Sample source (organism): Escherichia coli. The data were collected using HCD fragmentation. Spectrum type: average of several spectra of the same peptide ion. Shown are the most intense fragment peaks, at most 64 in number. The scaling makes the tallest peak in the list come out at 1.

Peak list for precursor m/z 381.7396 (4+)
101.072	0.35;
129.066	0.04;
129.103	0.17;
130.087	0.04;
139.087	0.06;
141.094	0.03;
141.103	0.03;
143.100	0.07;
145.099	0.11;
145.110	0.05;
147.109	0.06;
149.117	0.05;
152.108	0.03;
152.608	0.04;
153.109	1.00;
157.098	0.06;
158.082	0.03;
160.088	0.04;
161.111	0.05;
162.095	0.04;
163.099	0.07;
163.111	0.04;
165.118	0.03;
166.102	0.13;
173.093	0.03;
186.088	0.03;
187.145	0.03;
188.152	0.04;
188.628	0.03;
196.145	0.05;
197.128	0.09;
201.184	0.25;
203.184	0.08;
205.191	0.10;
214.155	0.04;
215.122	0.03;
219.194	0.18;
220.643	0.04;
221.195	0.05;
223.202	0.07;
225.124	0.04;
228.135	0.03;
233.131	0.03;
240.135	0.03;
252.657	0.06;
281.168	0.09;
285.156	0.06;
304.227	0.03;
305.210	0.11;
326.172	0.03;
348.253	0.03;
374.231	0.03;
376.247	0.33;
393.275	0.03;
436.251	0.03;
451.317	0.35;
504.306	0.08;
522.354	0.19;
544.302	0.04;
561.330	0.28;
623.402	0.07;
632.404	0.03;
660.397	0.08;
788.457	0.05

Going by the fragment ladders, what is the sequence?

The precursor, m/z 381.7396 with charge state 4+, has neutral mass 1522.929 Da.

y ladder from the C-terminus, baseline water + proton = 19.018:
y1 451.317: +432.299 = K(+304.21)
y2 522.354: +71.037 = A
y3 623.402: +101.048 = T
From the last y ion to the intact peptide (MH+): 900.53 = a stretch of undetermined residues

b ions, from the N-terminus, starting at a proton (1.007):
b1 376.247: +375.240 = A with the terminal +304.21
b2 504.306: +128.059 = Q
b3 561.330: +57.024 = G
b4 660.397: +99.067 = V
b5 788.457: +128.060 = Q

Between the cleavages of b 788.457 and y 623.402, by the precursor mass: 113.08 = L/I

[+304.2054]-AQGVQLTAK[+304.2054] matches; calculated mass 1522.929 Da. The steps do not tell L from I, so the letters chosen there are not shown by the ladders.

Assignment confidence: confident
Explained peaks: imm. Q = 101.072; internal QGV = 285.156; whole tag = 305.210; a1 = 348.253; b1 = 376.247; y1 = 451.317; b2 = 504.306; y2 = 522.354; b3-NH3 = 544.302; b3 = 561.330; y3 = 623.402; a4 = 632.404; b4 = 660.397; b5 = 788.457